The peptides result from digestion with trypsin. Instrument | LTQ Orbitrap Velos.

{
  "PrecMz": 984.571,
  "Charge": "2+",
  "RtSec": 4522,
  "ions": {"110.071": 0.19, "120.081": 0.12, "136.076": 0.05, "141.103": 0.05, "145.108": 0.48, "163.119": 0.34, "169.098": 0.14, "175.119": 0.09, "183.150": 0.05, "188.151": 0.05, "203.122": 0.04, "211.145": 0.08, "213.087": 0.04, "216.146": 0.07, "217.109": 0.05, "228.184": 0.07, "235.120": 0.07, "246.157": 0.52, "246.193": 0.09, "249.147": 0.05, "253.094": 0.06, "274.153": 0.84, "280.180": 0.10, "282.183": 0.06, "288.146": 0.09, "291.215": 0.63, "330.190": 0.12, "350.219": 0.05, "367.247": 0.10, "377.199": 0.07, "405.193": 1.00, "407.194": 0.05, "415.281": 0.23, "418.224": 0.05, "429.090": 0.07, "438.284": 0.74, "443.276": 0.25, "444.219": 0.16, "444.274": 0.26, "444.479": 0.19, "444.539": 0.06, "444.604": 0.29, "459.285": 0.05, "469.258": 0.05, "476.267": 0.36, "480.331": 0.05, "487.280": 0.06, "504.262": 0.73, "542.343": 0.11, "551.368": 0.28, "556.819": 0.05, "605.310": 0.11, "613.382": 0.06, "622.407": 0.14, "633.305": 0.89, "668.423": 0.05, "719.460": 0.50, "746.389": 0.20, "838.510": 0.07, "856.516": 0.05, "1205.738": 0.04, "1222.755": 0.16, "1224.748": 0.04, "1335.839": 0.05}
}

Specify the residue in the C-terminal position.
K = lysine.

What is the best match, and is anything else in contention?
(itraq4)-EMVELPLRHPALFK(itraq4)
Chance of being right: 99%

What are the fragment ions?
110.071 [imm(H)], 120.081 [imm(F)], 141.103 [internal PA-CO], 145.108 [tag ion], 169.098 [internal PA], 183.150 [internal LP-CO], 211.145 [internal LP], 235.120 [internal HP], 246.157 [a1], 274.153 [b1], 282.183 [internal PAL], 291.215 [y1], 367.247 [internal PLR], 377.199 [a2], 405.193 [b2], 438.284 [y2], 476.267 [a3], 480.331 [internal LPLR], 504.262 [b3], 551.368 [y3], 556.819 [b8^2], 605.310 [a4], 622.407 [y4], 633.305 [b4], 668.423 [y10^2], 719.460 [y5], 746.389 [b5], 856.516 [y6], 1205.738 [y9-NH3], 1222.755 [y9], 1335.839 [y10]

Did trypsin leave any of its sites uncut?
Missed cleavage count: 1; located after R8.